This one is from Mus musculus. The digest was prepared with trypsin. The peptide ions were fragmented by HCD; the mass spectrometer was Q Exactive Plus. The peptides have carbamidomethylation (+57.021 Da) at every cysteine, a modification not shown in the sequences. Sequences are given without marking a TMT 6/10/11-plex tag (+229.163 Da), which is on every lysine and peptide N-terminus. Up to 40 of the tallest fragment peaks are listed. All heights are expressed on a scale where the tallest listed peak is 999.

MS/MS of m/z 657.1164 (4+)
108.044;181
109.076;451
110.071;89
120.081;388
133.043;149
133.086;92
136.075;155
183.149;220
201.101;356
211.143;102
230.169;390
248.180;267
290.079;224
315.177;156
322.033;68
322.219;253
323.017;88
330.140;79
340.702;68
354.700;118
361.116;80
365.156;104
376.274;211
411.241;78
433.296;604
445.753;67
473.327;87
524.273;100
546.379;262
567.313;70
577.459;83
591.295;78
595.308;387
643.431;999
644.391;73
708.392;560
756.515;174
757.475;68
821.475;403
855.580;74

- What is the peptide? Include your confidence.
  FM[Oxidation]ALICEASGGGAFLVLPLGK
Certainty: 99%

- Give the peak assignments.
  y4	643.431
y2	433.296
b4	708.392
b5	821.475
whole tag	230.169
Imm-F	120.081
b3	595.308
y3	546.379
y4++	322.219
int(CE)	290.079
int(LP-CO)	183.149
y1	376.274
y5	756.515
Imm-C(cam)	133.043
int(LP)	211.143
b2	524.273
int(CEA)	361.116
y6	855.580
b4-CH4SO	644.391
a3	567.313
b5-CH4SO	757.475

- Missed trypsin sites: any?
  None.

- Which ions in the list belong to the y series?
  y1, y2, y3, y4, y5 and y6.